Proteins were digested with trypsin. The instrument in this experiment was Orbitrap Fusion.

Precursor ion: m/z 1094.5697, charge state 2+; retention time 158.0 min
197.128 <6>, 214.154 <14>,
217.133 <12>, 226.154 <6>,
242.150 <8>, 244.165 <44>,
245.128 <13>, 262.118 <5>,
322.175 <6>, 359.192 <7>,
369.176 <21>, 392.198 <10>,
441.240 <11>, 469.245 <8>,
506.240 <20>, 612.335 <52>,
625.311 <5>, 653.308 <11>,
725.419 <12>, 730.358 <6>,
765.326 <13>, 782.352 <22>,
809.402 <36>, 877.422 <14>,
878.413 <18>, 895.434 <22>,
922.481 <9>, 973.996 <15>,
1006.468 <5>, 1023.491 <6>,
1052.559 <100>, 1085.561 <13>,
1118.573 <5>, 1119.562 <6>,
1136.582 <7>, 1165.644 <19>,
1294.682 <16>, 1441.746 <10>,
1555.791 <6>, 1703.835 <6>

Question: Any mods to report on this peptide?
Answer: No reportable modification.

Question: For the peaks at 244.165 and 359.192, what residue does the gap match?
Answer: The observed gap, 115.027, agrees with the residue mass of aspartate (D), 115.027.

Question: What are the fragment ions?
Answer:
y2+: 244.165
y3+: 359.192
y6+: 612.335
y7+: 725.419
y10+: 1052.559
y11+: 1165.644
y12+: 1294.682
y13+: 1441.746
y14+: 1555.791
y17++: 973.996
b2+: 242.150
b8+: 1023.491
b9+: 1136.582
y2-H2O+: 226.154
b3-NH3+: 322.175
b4-NH3+: 469.245
b6-NH3+: 730.358
b7-NH3+: 877.422
b8-NH3+: 1006.468
b9-H2O+: 1118.573
a2+: 214.154
prec-H2O++: 1085.561
PF-CO internal: 217.133
PF internal: 245.128
FN internal: 262.118
PGVD internal: 369.176
PFF internal: 392.198
PFFN internal: 506.240
PFFNF internal: 653.308
PFFNFE internal: 782.352

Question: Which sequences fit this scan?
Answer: {"QLPFFNFEIPTELPGVDPK": "99%"}